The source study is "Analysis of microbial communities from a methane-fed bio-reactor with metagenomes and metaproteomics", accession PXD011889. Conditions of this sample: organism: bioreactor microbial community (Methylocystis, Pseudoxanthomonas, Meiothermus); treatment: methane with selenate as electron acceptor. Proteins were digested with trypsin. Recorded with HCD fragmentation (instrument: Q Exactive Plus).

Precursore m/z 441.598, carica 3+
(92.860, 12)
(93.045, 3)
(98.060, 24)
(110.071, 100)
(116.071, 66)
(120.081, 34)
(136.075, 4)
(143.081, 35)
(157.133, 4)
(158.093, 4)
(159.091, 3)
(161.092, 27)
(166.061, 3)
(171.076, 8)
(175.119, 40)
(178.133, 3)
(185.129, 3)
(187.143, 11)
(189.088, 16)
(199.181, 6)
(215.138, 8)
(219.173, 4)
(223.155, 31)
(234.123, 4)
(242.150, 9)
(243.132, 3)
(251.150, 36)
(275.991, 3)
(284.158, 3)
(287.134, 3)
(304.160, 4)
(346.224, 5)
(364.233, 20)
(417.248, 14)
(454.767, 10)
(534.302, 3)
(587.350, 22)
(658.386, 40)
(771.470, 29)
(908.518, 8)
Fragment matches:
110.07: imm H
175.12: y1
658.39: y6
251.15: int(LH)
223.16: int(LH-CO)
771.47: y7
161.09: a2
587.35: y5
364.23: int(LLH)
189.09: b2
417.25: y3
187.14: int(TL-CO)
454.77: y8^2
242.15: int(IAG)
215.14: int(TL)
171.08: b2-H2O
908.52: y8
158.09: y1-NH3
157.13: int(IA-CO)
304.16: y2
284.16: b3-H2O
287.13: y2-NH3
243.13: int(LE)
534.30: b5-H2O
185.13: int(IA)
Possible peptides:
#1 STLLHIAGLLER, secure, 99%
PTMs: none | Matched intensity: 69% | Order not fixed by the main ion series: S1-T2, G8-L9